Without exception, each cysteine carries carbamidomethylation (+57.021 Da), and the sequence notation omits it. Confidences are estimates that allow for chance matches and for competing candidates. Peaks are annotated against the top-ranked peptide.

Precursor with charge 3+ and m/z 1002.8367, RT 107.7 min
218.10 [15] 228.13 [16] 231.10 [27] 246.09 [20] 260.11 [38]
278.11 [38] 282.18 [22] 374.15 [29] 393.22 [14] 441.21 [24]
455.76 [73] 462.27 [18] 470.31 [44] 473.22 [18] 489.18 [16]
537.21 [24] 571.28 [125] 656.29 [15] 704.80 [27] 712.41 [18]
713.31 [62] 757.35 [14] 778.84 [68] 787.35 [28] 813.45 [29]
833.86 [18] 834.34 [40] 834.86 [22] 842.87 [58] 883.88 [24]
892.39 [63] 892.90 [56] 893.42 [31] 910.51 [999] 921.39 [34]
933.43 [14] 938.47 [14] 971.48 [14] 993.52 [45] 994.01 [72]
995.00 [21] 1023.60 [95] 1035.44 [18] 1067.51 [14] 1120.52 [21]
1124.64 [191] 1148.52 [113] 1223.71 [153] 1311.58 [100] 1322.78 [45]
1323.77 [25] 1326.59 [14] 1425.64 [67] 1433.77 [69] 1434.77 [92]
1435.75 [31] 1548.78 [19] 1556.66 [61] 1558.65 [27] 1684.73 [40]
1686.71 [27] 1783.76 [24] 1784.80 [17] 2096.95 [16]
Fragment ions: 470.31 y4; 712.41 y6 +NQ; 813.45 y7 +T; 910.51 y8 +P; 455.76 y8^2; 1023.60 y9 +I; 1124.64 y10 +T; 1223.71 y11 +V; 1322.78 y12 +V; 231.10 b2 +TE; 489.18 b4 +EE; 921.39 b7 +EFR; 1035.44 b8 +N; 1148.52 b9 +I; 1311.58 b10 +Y; 656.29 b10^2; 1425.64 b11 +N; 713.31 b11^2; 1556.66 b12 +M; 778.84 b12^2; 1684.73 b13 +Q; 842.87 b13^2; 892.39 b14^2 +V; 704.80 b11-NH3^2; 833.86 b13-H2O^2; 834.34 b13-NH3^2; 883.88 b14-NH3^2; 933.43 b15-NH3^2; 1120.52 a9; 218.10 int(NM-CO); 228.13 int(NI); 246.09 int(NM); 260.11 int(MQ); 278.11 int(YN); 374.15 int(NMQ); 441.21 int(PTNQ); 473.22 int(NMQV); 537.21 int(YNMQ)
Ranked matches:
- TEEEEFRNIYNMQVVTIPTNQPVVR | 0.99
PTMs: none | Monoisotopic mass: 3005.4917 Da | Share of listed intensity explained: 76% | Bonds covered: 16 of 24 | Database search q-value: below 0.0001 | Organism: Bacillus atrophaeus | Residues whose order the peaks leave open: T1-E2, E5-R7, N20-Q21, P22-R25

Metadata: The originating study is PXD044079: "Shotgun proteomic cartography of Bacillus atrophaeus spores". Origin (species): Bacillus atrophaeus ATCC 9372. Experimental condition: strain: ATCC 9372; material: spores; extract: SDS-PAGE single band, trypsin digest. Peptides were produced with trypsin as the protease. Acquisition was done on Q Exactive HF.